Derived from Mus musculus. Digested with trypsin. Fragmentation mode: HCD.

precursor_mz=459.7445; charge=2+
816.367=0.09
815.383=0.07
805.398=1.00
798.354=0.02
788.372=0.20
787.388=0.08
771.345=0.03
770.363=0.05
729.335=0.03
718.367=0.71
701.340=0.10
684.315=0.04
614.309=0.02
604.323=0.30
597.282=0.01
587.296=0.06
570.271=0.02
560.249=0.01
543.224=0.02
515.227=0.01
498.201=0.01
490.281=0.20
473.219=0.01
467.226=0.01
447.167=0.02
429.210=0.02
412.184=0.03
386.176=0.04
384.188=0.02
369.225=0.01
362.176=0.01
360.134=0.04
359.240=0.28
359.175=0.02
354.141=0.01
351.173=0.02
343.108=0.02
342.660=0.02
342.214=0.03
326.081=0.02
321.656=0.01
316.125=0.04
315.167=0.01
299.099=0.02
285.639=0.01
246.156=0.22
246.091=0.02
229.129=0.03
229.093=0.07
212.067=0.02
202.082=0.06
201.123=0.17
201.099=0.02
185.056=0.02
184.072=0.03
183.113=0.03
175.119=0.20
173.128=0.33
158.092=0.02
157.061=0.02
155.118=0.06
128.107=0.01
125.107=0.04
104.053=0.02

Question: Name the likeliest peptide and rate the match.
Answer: LSNNMLAR
Confidence: 99%
Next best: -

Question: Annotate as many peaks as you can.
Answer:
175.12 → y1
246.16 → y2
359.24 → y3
490.28 → y4
604.32 → y5
718.37 → y6
805.40 → y7
201.12 → b2
315.17 → b3
429.21 → b4
560.25 → b5
158.09 → y1-NH3
229.13 → y2-NH3
342.21 → y3-NH3
587.30 → y5-NH3
701.34 → y6-NH3
351.17 → y6-NH3++
787.39 → y7-H2O
788.37 → y7-NH3
183.11 → b2-H2O
412.18 → b4-NH3
543.22 → b5-NH3
173.13 → a2
184.07 → int. SN-H2O
201.10 → int. NN-CO
202.08 → int. SN
229.09 → int. NN
246.09 → int. NM
316.13 → int. SNN
359.18 → int. NML
360.13 → int. NNM
447.17 → int. SNNM
473.22 → int. NNML
104.05 → immonium M

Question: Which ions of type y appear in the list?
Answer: y1, y2, y3, y4, y5, y6 and y7.